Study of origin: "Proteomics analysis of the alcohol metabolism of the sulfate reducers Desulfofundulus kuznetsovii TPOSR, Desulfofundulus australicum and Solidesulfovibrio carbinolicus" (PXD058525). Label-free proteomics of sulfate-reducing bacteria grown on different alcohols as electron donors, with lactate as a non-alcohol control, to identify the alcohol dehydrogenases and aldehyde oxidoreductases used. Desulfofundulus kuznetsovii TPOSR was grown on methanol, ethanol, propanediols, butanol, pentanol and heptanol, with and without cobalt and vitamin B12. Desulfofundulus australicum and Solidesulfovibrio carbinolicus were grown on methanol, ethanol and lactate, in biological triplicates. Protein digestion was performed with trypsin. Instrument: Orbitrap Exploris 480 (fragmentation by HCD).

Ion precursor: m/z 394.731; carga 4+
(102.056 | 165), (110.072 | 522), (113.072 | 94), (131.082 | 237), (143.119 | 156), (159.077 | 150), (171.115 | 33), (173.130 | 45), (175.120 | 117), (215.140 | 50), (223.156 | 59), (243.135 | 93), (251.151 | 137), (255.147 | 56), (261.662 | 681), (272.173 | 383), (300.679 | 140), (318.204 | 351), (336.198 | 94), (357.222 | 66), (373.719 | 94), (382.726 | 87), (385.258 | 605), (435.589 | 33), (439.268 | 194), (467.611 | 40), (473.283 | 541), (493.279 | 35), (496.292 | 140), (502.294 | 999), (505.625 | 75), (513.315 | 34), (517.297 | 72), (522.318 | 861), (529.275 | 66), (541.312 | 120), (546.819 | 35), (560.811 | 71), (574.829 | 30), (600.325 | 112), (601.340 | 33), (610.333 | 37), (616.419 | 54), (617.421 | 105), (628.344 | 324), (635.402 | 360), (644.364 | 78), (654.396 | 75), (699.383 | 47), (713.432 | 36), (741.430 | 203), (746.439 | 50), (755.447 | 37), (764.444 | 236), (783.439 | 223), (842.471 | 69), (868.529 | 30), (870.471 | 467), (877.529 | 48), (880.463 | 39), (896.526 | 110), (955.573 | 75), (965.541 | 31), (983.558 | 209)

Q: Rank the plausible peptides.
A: ASLRDGVLELHLPR (99%)

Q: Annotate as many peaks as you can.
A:
502.294: y13+++
522.318: y4
261.662: y4++
385.258: y3
473.283: y12+++
110.072: imm. H
272.173: y2
635.402: y5
318.204: y5++
131.082: a2
764.444: y6
439.268: y7++
102.056: imm. E
159.077: b2
251.151: internal LH
175.120: y1
373.719: y6-H2O++
243.135: internal LE
382.726: y6++
644.364: b12-NH3++
223.156: internal LH-CO
255.147: y2-NH3
215.140: internal LE-CO
746.439: y6-H2O
877.529: y7
699.383: b7
493.279: internal LELH
435.589: b12+++
574.829: y10++

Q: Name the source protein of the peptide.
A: Molecular chaperone Hsp20 (C3Y92_04350, A0A4P6HHB9, Solidesulfovibrio carbinolicus), residues 95 to 108.